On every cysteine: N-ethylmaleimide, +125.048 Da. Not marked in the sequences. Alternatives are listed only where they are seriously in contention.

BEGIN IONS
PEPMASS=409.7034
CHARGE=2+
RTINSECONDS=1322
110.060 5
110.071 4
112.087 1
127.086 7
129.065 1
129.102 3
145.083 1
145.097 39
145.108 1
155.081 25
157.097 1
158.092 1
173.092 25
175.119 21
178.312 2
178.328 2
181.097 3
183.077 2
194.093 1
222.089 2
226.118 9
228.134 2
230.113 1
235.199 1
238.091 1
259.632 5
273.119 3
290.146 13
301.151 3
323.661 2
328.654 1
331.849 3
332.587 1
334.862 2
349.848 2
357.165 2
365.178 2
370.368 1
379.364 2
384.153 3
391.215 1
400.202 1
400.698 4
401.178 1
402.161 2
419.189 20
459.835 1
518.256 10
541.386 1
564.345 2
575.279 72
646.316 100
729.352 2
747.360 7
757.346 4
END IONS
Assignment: ATAGVEDR
Conf.: very high
Modifications: none | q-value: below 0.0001 | Termini: one end was not made by the enzyme
Interpreted peaks: y1 175.119, y2 290.146, y3 419.189, y4 518.256, y4^2 259.632, y5 575.279, y6 646.316, y6^2 323.661, y7 747.360, b2 173.092, b4 301.151, y1-17 158.092, y2-17 273.119, y3-18 401.178, y3-17 402.161, y7-18 729.352, y7-18^2 365.178, b2-18 155.081, b3-18 226.118, a2 145.097, prec-18^2 400.698, int. AG 129.065, int. GV-28 129.102, int. GV 157.097, int. AGV 228.134, int. TAG 230.113, Imm-R-17 112.087

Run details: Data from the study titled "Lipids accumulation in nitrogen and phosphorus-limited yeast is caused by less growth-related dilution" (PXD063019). Species in the dataset: Yarrowia lipolytica and Rhodotorula toruloides. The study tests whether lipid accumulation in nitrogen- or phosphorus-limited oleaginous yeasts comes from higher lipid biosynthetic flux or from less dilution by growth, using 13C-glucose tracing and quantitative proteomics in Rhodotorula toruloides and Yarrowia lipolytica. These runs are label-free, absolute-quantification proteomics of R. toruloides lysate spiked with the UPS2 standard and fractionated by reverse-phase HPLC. The sample: strain: IFO0880; material: cells; method: label-free data-dependent acquisition, Orbitrap Fusion Lumos. The proteins underwent trypsin digestion. These are HCD spectra.